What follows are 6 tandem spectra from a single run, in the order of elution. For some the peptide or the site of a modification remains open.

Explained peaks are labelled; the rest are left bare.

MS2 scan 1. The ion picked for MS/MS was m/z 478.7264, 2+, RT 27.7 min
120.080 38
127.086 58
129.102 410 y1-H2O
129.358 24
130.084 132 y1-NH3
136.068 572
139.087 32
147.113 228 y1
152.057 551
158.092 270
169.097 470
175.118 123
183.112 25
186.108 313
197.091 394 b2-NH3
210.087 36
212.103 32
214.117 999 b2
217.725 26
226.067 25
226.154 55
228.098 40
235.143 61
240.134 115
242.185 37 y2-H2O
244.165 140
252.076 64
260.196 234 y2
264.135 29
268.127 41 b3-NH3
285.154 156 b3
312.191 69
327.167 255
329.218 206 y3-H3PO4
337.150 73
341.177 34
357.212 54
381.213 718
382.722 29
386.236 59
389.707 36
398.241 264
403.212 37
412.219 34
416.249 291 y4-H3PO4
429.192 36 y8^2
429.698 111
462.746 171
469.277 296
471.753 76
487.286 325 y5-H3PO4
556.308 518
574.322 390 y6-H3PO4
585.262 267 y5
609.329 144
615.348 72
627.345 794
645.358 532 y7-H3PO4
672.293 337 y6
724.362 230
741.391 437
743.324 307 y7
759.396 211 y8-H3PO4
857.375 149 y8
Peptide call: VNASASS[+79.9663]LK
Confidence: 90%
Alternative assignments: VNASAS[+79.9663]SLK [10%]
Same sequence; the site is what is uncertain.

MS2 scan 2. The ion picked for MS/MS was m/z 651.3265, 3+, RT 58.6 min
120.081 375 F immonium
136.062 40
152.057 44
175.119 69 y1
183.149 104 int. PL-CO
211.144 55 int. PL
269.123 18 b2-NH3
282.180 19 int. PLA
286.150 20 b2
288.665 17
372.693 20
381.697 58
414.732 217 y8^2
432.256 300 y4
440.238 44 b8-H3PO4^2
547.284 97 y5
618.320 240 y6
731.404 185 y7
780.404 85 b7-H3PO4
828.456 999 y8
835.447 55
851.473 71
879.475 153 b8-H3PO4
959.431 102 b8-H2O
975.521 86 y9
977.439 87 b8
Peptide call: ERPTS[+79.9663]LNVFPLADGTVR
Confidence: 60%
Alternative assignments: ERPT[+79.9663]SLNVFPLADGTVR [35%]
Same sequence; the site is what is uncertain.

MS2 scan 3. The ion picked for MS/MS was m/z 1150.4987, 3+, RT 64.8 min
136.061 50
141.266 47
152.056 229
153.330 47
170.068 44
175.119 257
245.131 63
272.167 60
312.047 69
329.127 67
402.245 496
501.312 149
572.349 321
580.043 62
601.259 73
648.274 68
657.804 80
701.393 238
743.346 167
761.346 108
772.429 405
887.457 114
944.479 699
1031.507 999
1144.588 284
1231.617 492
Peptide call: not identified

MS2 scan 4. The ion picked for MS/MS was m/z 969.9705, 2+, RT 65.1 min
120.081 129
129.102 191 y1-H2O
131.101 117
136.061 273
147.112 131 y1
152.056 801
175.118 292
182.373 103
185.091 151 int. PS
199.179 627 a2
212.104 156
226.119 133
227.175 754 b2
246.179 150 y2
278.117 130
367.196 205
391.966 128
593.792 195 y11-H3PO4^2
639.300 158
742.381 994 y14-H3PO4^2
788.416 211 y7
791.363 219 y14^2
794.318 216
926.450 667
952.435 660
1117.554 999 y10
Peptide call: ILMPSLS[+79.9663]PTMEEGNIVK
Confidence: 85%
Alternative assignments: none

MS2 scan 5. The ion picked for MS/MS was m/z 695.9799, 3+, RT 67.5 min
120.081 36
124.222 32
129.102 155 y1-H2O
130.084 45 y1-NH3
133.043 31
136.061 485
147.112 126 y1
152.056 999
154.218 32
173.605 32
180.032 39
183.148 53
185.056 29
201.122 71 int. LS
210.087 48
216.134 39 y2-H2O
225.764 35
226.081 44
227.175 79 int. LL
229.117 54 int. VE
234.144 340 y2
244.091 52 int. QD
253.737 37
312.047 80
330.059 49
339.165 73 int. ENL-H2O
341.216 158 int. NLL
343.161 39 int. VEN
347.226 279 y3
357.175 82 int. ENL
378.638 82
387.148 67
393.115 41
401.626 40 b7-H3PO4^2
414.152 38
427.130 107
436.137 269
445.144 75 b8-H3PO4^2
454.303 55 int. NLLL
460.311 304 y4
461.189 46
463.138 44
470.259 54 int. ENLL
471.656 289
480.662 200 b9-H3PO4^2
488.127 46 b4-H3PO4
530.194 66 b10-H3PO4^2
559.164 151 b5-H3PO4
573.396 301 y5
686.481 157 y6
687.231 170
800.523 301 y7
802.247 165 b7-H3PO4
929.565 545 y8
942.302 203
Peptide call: S[+79.9663]NHS[+79.9663]AQDSAVENLLLLSK
Confidence: 99%
Alternative assignments: none

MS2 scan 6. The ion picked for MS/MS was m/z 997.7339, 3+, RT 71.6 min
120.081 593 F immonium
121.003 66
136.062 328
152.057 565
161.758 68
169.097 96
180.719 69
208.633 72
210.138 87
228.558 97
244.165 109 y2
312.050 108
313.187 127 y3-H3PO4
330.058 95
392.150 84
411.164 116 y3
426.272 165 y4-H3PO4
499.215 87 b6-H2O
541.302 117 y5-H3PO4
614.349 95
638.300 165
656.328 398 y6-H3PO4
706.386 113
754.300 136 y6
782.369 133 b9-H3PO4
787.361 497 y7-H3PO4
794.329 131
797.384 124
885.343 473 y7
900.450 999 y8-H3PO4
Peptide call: GSATAES[+79.9663]PVAC[+57.0215]SNSC[+57.0215]SSFILMDDLS[+79.9663]PK
Confidence: 40%
Alternative assignments: GS[+79.9663]ATAESPVAC[+57.0215]SNSC[+57.0215]SSFILMDDLS[+79.9663]PK [20%]; GSAT[+79.9663]AESPVAC[+57.0215]SNSC[+57.0215]SSFILMDDLS[+79.9663]PK [10%]; GSATAESPVAC[+57.0215]SNSC[+57.0215]SS[+79.9663]FILMDDLS[+79.9663]PK [5%]
Same sequence; the site is what is uncertain.

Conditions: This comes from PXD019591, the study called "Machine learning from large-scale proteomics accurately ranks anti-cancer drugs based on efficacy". The sample was sourced from Homo sapiens. Proteomic and phosphoproteomic profiling of a panel of AML, esophageal and hepatocellular carcinoma cell lines, each grown in three independent cultures, to train a machine learning model that ranks anti-cancer drugs by efficacy. Runs are basal profiles without drug treatment. Experimental condition: material: cancer cell line. Digestion protease: trypsin. Instrument | Q Exactive Plus.